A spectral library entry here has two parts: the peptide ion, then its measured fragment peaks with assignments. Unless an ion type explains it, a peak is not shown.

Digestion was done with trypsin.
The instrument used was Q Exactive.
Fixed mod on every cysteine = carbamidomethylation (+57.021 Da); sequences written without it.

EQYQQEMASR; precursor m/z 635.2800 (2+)
101.071(12) (imm Q)
102.055(40) (a1)
136.076(100) (imm Y)
175.119(14) (y1)
240.098(47) (b2-H2O)
241.082(9) (b2-NH3)
258.109(40) (b2)
262.151(13) (y2)
292.129(28) (QY internal)
333.188(10) (y3)
464.229(33) (y4)
593.272(24) (y5)
721.329(47) (y6)
832.364(8) (y7-NH3)
849.387(29) (y7)
1012.453(44) (y8)
ID confidence: 0.99